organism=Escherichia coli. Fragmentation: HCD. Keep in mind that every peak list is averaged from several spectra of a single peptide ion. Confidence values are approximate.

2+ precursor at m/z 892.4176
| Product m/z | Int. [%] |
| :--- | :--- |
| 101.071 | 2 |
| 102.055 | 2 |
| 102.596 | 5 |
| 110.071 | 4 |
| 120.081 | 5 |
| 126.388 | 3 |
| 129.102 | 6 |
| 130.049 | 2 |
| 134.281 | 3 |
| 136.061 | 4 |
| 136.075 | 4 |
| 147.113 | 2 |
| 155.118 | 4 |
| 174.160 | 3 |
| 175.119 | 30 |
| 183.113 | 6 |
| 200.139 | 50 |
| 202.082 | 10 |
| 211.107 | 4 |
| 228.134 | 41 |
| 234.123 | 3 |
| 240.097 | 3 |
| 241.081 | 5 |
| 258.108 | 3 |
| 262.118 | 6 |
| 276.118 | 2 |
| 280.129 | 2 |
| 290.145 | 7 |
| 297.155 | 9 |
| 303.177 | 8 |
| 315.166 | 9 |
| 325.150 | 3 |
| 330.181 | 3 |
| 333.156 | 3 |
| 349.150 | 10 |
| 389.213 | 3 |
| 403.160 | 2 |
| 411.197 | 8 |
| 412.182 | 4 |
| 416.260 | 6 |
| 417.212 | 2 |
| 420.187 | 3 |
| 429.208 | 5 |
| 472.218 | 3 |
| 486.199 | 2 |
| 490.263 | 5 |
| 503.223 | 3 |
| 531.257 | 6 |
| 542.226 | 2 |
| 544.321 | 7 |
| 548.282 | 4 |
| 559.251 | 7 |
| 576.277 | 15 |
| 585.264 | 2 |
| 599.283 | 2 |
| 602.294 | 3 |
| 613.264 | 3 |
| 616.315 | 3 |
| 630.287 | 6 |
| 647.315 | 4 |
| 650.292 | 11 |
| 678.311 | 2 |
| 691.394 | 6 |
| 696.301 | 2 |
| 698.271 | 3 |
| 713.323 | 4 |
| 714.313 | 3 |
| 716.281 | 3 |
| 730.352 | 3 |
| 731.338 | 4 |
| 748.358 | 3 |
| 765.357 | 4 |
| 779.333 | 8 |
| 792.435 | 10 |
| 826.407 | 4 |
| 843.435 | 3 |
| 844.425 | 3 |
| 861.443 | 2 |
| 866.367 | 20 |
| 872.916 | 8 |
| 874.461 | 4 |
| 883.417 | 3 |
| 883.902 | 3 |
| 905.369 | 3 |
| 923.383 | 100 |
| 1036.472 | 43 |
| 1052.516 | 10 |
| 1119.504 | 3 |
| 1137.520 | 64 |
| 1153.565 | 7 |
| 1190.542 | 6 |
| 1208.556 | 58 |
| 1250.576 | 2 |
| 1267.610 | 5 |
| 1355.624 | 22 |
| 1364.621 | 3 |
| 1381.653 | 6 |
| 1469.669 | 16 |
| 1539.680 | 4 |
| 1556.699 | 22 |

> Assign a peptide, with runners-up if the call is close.
NLSNFAS[+14.0157]LGSEC[+57.0215]TVDR, confident

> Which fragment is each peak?
102.06 imm E, 120.08 imm F, 175.12 y1, 200.14 a2, 202.08 internal-SN, 211.11 b2-NH3, 228.13 b2, 234.12 internal-NF-CO, 262.12 internal-NF, 290.15 y2, 297.16 b3-H2O, 315.17 b3, 333.16 internal-NFA, 349.15 internal-SNF, 389.21 y3, 411.20 b4-H2O, 412.18 b4-NH3, 420.19 internal-SNFA, 429.21 b4, 490.26 y4, 548.28 a5, 559.25 b5-NH3, 576.28 b5, 630.29 b6-NH3, 647.32 b6, 650.29 y5, 678.31 y12(2+), 730.35 b7-H2O, 731.34 b7-NH3, 748.36 b7, 779.33 y6, 843.44 b8-H2O, 844.43 b8-NH3, 861.44 b8, 866.37 y7, 883.42 precursor-H2O(2+), 883.90 precursor-NH3(2+), 905.37 y8-H2O, 923.38 y8, 1036.47 y9, 1119.50 y10-H2O, 1137.52 y10, 1190.54 y11-H2O, 1208.56 y11, 1355.62 y12, 1469.67 y13, 1539.68 y14-NH3, 1556.70 y14

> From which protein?
Glyoxalase ElbB (elbB, P0ABU5), residues 100 to 115.

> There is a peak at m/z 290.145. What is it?
The signal at m/z 290.145 corresponds to y2, namely the last 2 residues (DR), charge 1+.

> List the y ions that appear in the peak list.
y1, y2, y3, y4, y5, y6, y7, y8, y9, y10, y11, y12, y13 and y14.

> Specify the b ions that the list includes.
b2, b3, b4, b5, b6, b7 and b8.